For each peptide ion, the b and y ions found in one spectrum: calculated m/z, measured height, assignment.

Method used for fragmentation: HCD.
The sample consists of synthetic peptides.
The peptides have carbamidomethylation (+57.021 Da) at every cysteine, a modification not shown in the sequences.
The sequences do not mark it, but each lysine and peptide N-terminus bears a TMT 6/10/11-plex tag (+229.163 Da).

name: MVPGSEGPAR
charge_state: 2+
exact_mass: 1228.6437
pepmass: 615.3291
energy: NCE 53
peak_mz: [175.119, 246.156, 343.209, 361.211, 400.230, 460.279, 529.273, 614.353, 616.305, 673.326, 701.385, 770.379, 830.428, 869.448]
i: [45, 1, 5, 100, 36, 39, 2, 7, 2, 2, 3, 7, 2, 2]
ion: ["y1", "y2", "y3", "b1", "y4", "b2", "y5", "b4", "y6", "y7", "b5", "y8", "b6", "y9"]

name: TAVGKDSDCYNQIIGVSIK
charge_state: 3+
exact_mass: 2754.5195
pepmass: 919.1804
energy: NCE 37
peak_mz: [331.218, 376.276, 402.255, 458.305, 479.829, 489.360, 501.323, 515.818, 558.345, 559.335, 576.392, 616.848, 675.460, 696.863, 732.482, 778.395, 835.416, 845.566, 899.446, 955.988, 958.650, 1012.530, 1030.630, 1041.041, 1086.708, 1128.109, 1200.751, 1232.689]
i: [18, 84, 22, 6, 5, 25, 16, 54, 4, 5, 80, 80, 19, 20, 100, 14, 56, 78, 100, 26, 16, 7, 7, 6, 4, 3, 5, 5]
ion: ["b1", "y1", "b2", "b5^2+", "y7^2+", "y2", "b3", "b6^2+", "b4", "b7^2+", "y3", "b8^2+", "y4", "b9^2+", "y5", "b10^2+", "b11^2+", "y6", "b12^2+", "b13^2+", "y7", "b14^2+", "b6", "b15^2+", "y8", "y16^2+", "y9", "b8"]

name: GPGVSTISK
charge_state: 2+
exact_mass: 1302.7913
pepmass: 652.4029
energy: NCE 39
peak_mz: [287.192, 376.276, 384.244, 441.266, 463.308, 509.311, 540.334, 576.392, 627.366, 677.440, 728.414, 764.472, 841.498, 863.540, 920.561, 928.530, 1017.614]
i: [100, 96, 6, 45, 96, 10, 59, 33, 32, 33, 46, 65, 30, 10, 10, 12, 37]
ion: ["b1", "y1", "b2", "b3", "y2", "y8^2+", "b4", "y3", "b5", "y4", "b6", "y5", "b7", "y6", "y7", "b8", "y8"]

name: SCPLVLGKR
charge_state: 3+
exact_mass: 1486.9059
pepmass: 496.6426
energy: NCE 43
peak_mz: [175.119, 266.692, 295.203, 317.202, 351.745, 401.279, 457.821, 477.233, 506.347, 574.286, 586.363, 589.398, 687.370, 702.482, 786.438, 801.551, 899.522, 914.635, 956.544, 1011.688]
i: [42, 1, 2, 17, 4, 3, 2, 100, 22, 5, 14, 5, 32, 11, 12, 6, 2, 3, 2, 10]
ion: ["y1", "y2^2+", "y3^2+", "b1", "y4^2+", "y5^2+", "y6^2+", "b2", "y7^2+", "b3", "y8^2+", "y3", "b4", "y4", "b5", "y5", "b6", "y6", "b7", "y7"]

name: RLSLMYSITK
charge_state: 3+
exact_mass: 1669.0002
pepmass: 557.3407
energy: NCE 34
peak_mz: [293.697, 350.239, 376.276, 415.760, 477.323, 497.291, 540.807, 590.407, 597.349, 647.873, 677.440, 699.471, 830.512, 840.503, 993.575, 1080.607]
i: [5, 3, 38, 32, 100, 40, 72, 27, 20, 5, 50, 6, 21, 22, 4, 14]
ion: ["b3^2+", "b4^2+", "y1", "b5^2+", "y2", "b6^2+", "b7^2+", "y3", "b8^2+", "b9^2+", "y4", "b4", "b5", "y5", "b6", "b7"]

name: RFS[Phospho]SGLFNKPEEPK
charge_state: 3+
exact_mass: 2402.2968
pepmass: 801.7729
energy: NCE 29
peak_mz: [376.276, 386.271, 473.328, 533.340, 593.366, 602.371, 650.387, 723.922, 780.464, 788.426, 808.974, 828.466, 852.490, 901.474, 935.989, 965.995]
i: [37, 32, 100, 9, 22, 65, 25, 27, 17, 68, 21, 83, 74, 10, 11, 23]
ion: ["y1", "b1", "y2", "b2", "y6^2+", "y3", "y7^2+", "y8^2+", "y9^2+", "b9^2+", "y10^2+", "y5", "y11^2+", "b11^2+", "y12^2+", "b12^2+"]

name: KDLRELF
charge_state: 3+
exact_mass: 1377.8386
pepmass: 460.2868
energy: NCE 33
peak_mz: [166.086, 279.170, 294.218, 351.731, 408.273, 550.845, 677.398, 792.425]
i: [27, 4, 4, 100, 12, 4, 54, 6]
ion: ["y1", "y2", "b1^2+", "b2^2+", "b3^2+", "b5^2+", "y5", "y6"]

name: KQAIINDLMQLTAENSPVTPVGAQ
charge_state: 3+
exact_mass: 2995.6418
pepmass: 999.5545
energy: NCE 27
peak_mz: [147.076, 218.114, 275.135, 471.256, 572.304, 677.927, 743.447, 768.425, 807.476, 864.018, 914.542, 950.061, 969.500, 1014.582, 1071.603, 1115.119, 1213.180, 1263.704, 1361.764, 1425.794]
i: [24, 5, 14, 100, 27, 8, 6, 15, 23, 19, 12, 6, 5, 24, 19, 65, 43, 60, 12, 8]
ion: ["y1", "y2", "y3", "y5", "y6", "b8^2+", "b9^2+", "y8", "b10^2+", "b11^2+", "b12^2+", "b13^2+", "y10", "b14^2+", "b15^2+", "b16^2+", "b18^2+", "b19^2+", "b21^2+", "b23^2+"]

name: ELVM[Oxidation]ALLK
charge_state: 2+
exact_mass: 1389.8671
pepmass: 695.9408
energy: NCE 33
peak_mz: [359.213, 376.276, 472.297, 489.360, 571.365, 602.444, 673.481, 718.401, 789.438, 820.516, 902.522, 919.585, 1015.606, 1032.669]
i: [87, 89, 96, 61, 100, 40, 53, 22, 25, 33, 25, 18, 18, 14]
ion: ["b1", "y1", "b2", "y2", "b3", "y3", "y4", "b4", "b5", "y5", "b6", "y6", "b7", "y7"]

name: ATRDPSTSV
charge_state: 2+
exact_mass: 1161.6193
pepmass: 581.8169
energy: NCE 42
peak_mz: [118.086, 205.118, 301.207, 306.166, 337.195, 385.722, 402.255, 429.238, 479.761, 490.251, 523.277, 558.356, 605.278, 673.383, 761.379, 857.468, 862.427, 958.516]
i: [8, 27, 54, 3, 100, 3, 8, 11, 7, 9, 17, 4, 2, 11, 2, 2, 7, 1]
ion: ["y1", "y2", "b1", "y3", "b4^2+", "b5^2+", "b2", "b6^2+", "b7^2+", "y5", "b8^2+", "b3", "y6", "b4", "y7", "b6", "y8", "b7"]

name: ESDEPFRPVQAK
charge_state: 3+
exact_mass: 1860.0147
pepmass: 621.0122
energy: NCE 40
peak_mz: [359.213, 376.276, 386.250, 446.245, 447.313, 545.772, 561.272, 575.371, 586.361, 650.882, 674.440, 690.314, 751.912, 771.493, 787.367, 934.436]
i: [27, 40, 4, 10, 32, 6, 100, 31, 22, 13, 10, 74, 3, 47, 5, 13]
ion: ["b1", "y1", "y5^2+", "b2", "y2", "b7^2+", "b3", "y3", "y8^2+", "y9^2+", "y4", "b4", "y11^2+", "y5", "b5", "b6"]

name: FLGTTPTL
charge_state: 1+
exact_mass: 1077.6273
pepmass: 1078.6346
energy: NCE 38
peak_mz: [233.150, 330.202, 377.239, 431.250, 490.323, 547.344, 648.392, 749.440, 947.540]
i: [6, 15, 100, 2, 44, 48, 49, 18, 1]
ion: ["y2", "y3", "b1", "y4", "b2", "b3", "b4", "b5", "b7"]

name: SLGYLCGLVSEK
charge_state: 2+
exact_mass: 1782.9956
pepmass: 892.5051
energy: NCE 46
peak_mz: [317.202, 376.276, 430.286, 487.308, 505.318, 592.350, 650.371, 691.419, 763.455, 804.503, 861.524, 923.486, 980.507, 1021.555, 1093.591, 1134.639, 1192.660]
i: [94, 40, 42, 100, 13, 30, 65, 12, 23, 3, 6, 15, 20, 4, 6, 2, 1]
ion: ["b1", "y1", "b2", "b3", "y2", "y3", "b4", "y4", "b5", "y5", "y6", "b6", "b7", "y7", "b8", "y8", "b9"]